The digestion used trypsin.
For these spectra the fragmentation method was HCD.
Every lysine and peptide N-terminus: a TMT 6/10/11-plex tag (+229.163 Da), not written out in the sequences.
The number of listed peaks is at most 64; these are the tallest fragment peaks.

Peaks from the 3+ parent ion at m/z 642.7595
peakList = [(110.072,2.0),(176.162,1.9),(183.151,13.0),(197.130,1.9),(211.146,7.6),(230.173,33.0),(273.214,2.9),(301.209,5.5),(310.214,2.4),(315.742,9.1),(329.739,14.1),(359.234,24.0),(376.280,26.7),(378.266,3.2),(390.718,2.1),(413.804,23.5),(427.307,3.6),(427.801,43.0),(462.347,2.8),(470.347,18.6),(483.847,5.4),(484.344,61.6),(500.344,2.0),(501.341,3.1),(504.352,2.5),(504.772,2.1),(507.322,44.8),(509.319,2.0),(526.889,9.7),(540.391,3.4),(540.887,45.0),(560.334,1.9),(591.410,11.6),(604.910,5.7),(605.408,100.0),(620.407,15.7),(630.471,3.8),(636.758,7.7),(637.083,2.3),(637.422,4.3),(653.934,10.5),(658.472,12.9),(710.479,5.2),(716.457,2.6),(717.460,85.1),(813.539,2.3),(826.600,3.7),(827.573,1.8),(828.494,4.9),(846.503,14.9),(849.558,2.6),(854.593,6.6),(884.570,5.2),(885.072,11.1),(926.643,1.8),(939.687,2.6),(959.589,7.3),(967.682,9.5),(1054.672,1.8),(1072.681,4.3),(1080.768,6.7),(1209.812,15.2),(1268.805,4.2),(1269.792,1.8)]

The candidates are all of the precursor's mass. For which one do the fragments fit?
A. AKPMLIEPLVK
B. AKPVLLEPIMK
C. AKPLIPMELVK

Option B.

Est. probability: 99%
Fragment matches: 376.280 (y1); 507.322 (y2); 620.407 (y3); 717.460 (y4); 359.234 (y4^2); 846.503 (y5); 959.589 (y6); 1072.681 (y7); 1268.805 (y9); 813.539 (y10^2); 301.209 (b1); 658.472 (b2); 329.739 (b2^2); 378.266 (b3^2); 854.593 (b4); 427.801 (b4^2); 967.682 (b5); 484.344 (b5^2); 1080.768 (b6); 540.887 (b6^2); 1209.812 (b7); 605.408 (b7^2); 653.934 (b8^2); 710.479 (b9^2); 828.494 (y5-18); 1054.672 (y7-18); 273.214 (a1); 630.471 (a2); 826.600 (a4); 939.687 (a5); 636.758 (precursor-18^3); 637.083 (precursor-17^3); 183.151 (internal PI-28); 197.130 (internal PV); 211.146 (internal PI); 310.214 (internal PVL); 230.173 (tag ion); 637.422 (precursor-17^3 isotope)